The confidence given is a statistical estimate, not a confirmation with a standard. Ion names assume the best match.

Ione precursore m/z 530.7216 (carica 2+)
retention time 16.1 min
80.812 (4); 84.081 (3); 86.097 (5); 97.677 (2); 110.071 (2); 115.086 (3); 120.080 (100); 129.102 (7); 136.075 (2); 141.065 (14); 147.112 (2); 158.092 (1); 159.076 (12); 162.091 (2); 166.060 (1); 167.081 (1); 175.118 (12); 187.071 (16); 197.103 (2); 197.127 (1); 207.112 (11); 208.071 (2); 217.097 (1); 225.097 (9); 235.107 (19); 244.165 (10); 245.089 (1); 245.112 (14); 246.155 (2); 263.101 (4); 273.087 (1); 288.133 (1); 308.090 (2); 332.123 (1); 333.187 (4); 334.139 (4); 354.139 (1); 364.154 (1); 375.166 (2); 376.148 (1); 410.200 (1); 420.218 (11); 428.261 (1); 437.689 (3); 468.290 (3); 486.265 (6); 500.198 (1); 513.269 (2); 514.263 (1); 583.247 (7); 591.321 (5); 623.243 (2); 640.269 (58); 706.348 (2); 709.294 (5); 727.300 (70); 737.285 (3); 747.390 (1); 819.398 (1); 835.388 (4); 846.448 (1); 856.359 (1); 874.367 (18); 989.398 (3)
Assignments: {"y1": 175.118, "y2": 246.155, "y3": 333.187, "y4": 420.218, "y5": 583.247, "y6": 640.269, "y7": 727.300, "y7^2+": 364.154, "y8": 874.367, "y8^2+": 437.689, "y9": 989.398, "b2": 187.071, "b3": 334.139, "y1-NH3": 158.092, "y6-NH3": 623.243, "y7-H2O": 709.294, "y8-H2O": 856.359, "a2": 159.076, "internal FS-CO": 207.112, "internal FS-H2O": 217.097, "internal FS": 235.107, "internal DF": 263.101, "internal SGM(+31.99)": 308.090, "F immonium": 120.080}
Rank 1: ADFSGM(+31.99)SSAR (confidence 90%)
Modifications: dioxidation on M6
Elemental formula: C41H65N13O18S
Calculated mass: 1059.4291 Da
Mass error: -0.4 ppm
Explained intensity: 74%
Backbone bonds with an ion: 9 of 9
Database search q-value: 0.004
Measured neutral mass: 1059.429 Da
Order taken from the database: none

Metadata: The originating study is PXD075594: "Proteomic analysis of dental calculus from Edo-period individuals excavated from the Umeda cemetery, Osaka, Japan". Sample source (organism): Homo sapiens. Recorded for this sample: material: dental calculus (archaeological). Proteins were proteolysed with trypsin. Mass spectrometer Q Exactive Plus, fragmentation HCD.